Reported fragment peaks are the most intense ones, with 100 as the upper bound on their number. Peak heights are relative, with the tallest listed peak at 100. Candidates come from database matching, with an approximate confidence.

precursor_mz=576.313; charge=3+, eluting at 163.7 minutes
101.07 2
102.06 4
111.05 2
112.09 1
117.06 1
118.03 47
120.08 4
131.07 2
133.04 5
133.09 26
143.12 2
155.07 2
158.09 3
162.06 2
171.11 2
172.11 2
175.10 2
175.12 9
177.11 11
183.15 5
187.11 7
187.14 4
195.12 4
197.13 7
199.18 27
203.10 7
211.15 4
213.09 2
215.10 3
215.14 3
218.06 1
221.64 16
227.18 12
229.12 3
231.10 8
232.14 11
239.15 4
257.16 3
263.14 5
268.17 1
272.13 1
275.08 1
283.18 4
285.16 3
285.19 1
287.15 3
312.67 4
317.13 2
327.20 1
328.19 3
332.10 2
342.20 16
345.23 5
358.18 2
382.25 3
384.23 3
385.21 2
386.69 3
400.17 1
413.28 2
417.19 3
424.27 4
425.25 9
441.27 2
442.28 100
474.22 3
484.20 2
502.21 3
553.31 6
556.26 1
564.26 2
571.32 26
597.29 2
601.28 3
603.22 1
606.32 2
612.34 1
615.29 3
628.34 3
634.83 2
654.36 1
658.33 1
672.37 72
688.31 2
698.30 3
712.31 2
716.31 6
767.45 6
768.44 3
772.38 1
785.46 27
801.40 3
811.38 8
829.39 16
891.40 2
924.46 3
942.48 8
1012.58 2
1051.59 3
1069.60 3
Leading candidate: ILDVGC(cam)GGGLLTEPLGR
Probability: 99%
Alternative assignments: none in contention
Molecular formula: C74H127N21O24S
From protein: Ubiquinone biosynthesis O-methyltransferase, mitochondrial (COQ3, Q9NZJ6)
Position in protein: 150-166
Species: Homo sapiens
Neutral mass: 1725.917 Da
What each peak is: imm. E 102.06, imm. R-NH3 112.09, imm. C(cam) 133.04, internal-GL-CO 143.12, y1-NH3 158.09, internal-GL 171.11, y1 175.12, internal-PL-CO 183.15, internal-DV-CO 187.11, internal-LT-CO 187.14, internal-LT-H2O 197.13, a2 199.18, internal-TE-CO 203.10, internal-PL 211.15, internal-TE-H2O 213.09, internal-DV 215.10, internal-LT 215.14, internal-GC(cam) 218.06, y4++ 221.64, b2 227.18, internal-LD 229.12, internal-TE 231.10, y2 232.14, internal-PLG 268.17, internal-DVG 272.13, internal-GC(cam)G 275.08, internal-GGGL 285.16, internal-VGC(cam) 317.13, internal-GC(cam)GG 332.10, b3 342.20, y3 345.23, y7-H2O++ 384.23, internal-LDVG 385.21, a4 413.28, y4-H2O 424.27, y4-NH3 425.25, b4 441.27, y4 442.28, y5-H2O 553.31, y5 571.32, y12-H2O++ 606.32, y13-H2O++ 634.83, y6-H2O 654.36, b6 658.33, y6 672.37, y7-H2O 767.45, b8 772.38, y7 785.46, a9 801.40, b9-H2O 811.38, b9 829.39, b10-H2O 924.46, b10 942.48, y10 1012.58, y11-H2O 1051.59

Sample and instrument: Species: Homo sapiens. Experimental condition: method: Q Exactive, LC-MS/MS. Proteolysis was carried out with trypsin. How were the ions fragmented? By HCD.